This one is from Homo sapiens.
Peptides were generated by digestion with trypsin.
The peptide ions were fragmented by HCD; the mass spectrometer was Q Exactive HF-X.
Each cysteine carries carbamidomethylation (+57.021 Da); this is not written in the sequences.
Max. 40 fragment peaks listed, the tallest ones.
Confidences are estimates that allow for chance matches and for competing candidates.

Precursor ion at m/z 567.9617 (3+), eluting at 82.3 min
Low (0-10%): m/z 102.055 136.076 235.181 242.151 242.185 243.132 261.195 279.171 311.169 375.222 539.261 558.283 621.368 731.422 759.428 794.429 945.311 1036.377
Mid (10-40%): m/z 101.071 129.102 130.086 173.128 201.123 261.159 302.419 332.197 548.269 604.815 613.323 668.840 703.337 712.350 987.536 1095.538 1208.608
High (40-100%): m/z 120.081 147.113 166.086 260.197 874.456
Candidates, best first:
#1 LKHELTDEELQSLF | 0.99
Modifications: none | Precursor error: +0.7 ppm | Explained intensity: 51% | Cleavages seen: 7 of 13 | Protein match: Afamin (AFM, P43652) | Protein positions: 557-570 | Precursor neutral mass: 1700.863 Da | Termini: one end was not made by the enzyme | Order taken from the database: L1-K2, H3-L5, T6-E9
Fragment matches:
mz,ion
101.071,immonium Q
102.055,immonium E
120.081,immonium F
166.086,y1
173.128,SL-CO internal
201.123,SL internal
242.151,LQ internal
242.185,b2
243.132,EL internal
261.159,y2-H2O
279.171,y2
539.261,b9-H2O 2+
548.269,b9 2+
604.815,b10 2+
621.368,b5
668.840,b11 2+
712.350,b12 2+
1095.538,b9
1208.608,b10